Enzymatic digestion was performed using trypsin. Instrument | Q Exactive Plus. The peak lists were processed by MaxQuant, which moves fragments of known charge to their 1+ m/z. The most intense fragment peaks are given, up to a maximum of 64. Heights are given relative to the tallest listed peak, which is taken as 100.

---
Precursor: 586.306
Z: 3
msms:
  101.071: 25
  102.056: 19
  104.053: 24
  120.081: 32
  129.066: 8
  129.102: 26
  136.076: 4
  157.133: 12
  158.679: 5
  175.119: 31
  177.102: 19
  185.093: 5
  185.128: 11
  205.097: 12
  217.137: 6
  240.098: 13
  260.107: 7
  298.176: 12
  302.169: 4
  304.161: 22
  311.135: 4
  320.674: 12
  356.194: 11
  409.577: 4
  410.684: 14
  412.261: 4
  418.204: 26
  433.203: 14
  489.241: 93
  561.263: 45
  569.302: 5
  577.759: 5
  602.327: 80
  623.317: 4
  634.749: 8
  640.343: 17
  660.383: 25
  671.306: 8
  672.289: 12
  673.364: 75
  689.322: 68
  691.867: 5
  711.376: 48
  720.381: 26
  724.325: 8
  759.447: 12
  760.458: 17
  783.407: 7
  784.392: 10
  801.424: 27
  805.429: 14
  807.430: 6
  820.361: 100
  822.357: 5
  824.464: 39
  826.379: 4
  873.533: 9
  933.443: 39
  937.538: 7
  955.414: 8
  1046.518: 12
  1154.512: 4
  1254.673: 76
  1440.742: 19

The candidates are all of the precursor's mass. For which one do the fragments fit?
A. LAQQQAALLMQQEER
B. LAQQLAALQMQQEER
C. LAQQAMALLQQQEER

LAQQQAALLMQQEER, choice A.

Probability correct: 0.99
Annotation: 175.119 (y1); 304.161 (y2); 433.203 (y3); 561.263 (y4); 689.322 (y5); 820.361 (y6); 410.684 (y6(2+)); 933.443 (y7); 1046.518 (y8); 185.128 (b2); 569.302 (b5); 640.343 (b6); 711.376 (b7); 824.464 (b8); 937.538 (b9); 671.306 (y5-H2O); 672.289 (y5-NH3); 623.317 (b6-NH3); 807.430 (b8-NH3); 157.133 (a2); 260.107 (MQ internal); 101.071 (immonium Q); 102.056 (immonium E); 104.053 (immonium M)